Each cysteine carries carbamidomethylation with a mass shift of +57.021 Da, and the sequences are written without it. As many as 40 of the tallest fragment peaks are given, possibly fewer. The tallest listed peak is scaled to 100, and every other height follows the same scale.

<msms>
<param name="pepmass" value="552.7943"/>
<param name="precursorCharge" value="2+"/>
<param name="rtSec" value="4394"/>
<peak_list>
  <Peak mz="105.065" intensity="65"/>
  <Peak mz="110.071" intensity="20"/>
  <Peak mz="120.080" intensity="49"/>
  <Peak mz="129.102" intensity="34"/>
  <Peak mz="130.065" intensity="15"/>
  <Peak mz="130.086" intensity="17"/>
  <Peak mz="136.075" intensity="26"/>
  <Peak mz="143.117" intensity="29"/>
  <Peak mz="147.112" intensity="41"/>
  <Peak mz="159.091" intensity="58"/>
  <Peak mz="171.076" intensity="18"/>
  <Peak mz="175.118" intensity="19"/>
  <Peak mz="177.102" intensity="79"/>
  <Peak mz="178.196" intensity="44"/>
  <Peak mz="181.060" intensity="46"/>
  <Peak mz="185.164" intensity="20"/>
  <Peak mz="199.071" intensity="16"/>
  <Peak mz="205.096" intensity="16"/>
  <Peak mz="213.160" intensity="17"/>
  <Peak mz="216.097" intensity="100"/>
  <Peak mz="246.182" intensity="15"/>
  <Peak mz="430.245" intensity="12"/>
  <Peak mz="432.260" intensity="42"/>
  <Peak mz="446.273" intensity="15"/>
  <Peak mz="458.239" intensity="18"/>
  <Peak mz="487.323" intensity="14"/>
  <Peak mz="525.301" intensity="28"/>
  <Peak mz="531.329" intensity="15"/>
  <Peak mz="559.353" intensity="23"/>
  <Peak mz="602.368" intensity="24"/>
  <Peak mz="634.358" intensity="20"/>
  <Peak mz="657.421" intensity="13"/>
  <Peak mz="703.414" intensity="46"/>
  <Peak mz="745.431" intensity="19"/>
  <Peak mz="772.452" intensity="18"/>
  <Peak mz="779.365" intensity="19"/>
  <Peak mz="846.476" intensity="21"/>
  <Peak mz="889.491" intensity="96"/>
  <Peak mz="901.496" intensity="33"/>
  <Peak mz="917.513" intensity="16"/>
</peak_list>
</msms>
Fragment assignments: [(129.102, "y1-H2O+"), (130.086, "y1-NH3+"), (147.112, "y1+"), (159.091, "imm W"), (199.071, "b2-NH3+"), (216.097, "b2+"), (246.182, "y2+"), (432.260, "y3+"), (458.239, "internal-WTAV"), (531.329, "y4+"), (602.368, "y5+"), (703.414, "y6+"), (889.491, "y7+")]
Match: SQWTAVWVK [confident]
Modified residues: none; Calculated monoisotopic mass: 1103.5764 Da; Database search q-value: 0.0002; Species: Homo sapiens; Observed mass: 1103.574 Da

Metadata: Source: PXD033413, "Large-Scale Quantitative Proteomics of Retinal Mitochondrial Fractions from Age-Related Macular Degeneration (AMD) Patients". This sample is of Homo sapiens origin. The sample: material: retinal pigment epithelium, organelle-enriched fraction; clinical group: no AMD (Minnesota Grading System stage 1). Proteins were proteolysed with trypsin. Measurements were performed with Orbitrap Fusion Lumos as the instrument.